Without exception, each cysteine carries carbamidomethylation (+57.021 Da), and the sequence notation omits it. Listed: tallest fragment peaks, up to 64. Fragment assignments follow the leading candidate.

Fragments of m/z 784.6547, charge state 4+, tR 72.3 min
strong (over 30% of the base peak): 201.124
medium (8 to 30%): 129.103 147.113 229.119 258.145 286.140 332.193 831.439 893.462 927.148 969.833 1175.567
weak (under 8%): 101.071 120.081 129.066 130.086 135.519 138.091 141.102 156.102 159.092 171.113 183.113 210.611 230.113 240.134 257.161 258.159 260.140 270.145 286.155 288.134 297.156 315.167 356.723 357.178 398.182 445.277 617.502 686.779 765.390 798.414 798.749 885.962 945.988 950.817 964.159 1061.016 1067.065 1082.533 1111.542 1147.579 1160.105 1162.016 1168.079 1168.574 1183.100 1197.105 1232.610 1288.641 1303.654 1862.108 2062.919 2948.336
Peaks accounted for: 201.124 [a(2)], 286.140 [b(3)], 229.119 [b(2)], 969.833 [y(26)³⁺], 332.193 [y(3)], 927.148 [y(24)³⁺], 147.113 [y(1)], 129.103 [y(1)-H2O], 831.439 [y(22)³⁺], 258.145 [a(3)], 893.462 [y(23)³⁺], 159.092 [imm. W], 130.086 [y(1)-NH3], 798.749 [y(21)³⁺ M+1], 257.161 [y(2)-H2O], 101.071 [imm. Q], 885.962 [y(15)²⁺], 798.414 [y(21)³⁺], 286.155 [int(WV)], 445.277 [y(4)], 230.113 [int(GAT)], 258.159 [int(WV-CO)], 288.134 [int(TW)], 315.167 [y(3)-NH3], 129.066 [int(GA)], 1082.533 [y(19)-NH3²⁺], 950.817 [y(25)³⁺], 357.178 [b(4)], 120.081 [imm. F], 260.140 [int(TW-CO)], 171.113 [int(LG)], 1147.579 [y(20)²⁺], 765.390 [y(20)³⁺], 138.091 [y(2)²⁺], 1303.654 [y(12)-H2O]
ID: DLGATWVVLGHSERRHVFGESDELIGQK (0.90)
PTMs: none | Chemical formula: C138H215N41O43 | Theoretical neutral mass: 3134.5897 Da | Cleavages seen: 12 of 27 | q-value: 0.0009 | Protein: Triosephosphate isomerase (Tpi1, P17751) | Residues: 86-113 | Taxon: Mus musculus | Residues whose order the peaks leave open: D1-L2, L9-E13, R14-L24

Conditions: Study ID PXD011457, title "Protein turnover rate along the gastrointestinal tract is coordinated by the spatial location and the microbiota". Organism: Mus musculus. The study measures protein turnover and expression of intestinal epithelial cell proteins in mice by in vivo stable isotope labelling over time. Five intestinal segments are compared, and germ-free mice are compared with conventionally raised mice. Recorded for this sample: fraction: SAX fraction pH 3. Enzyme: trypsin. Fragmentation used: HCD.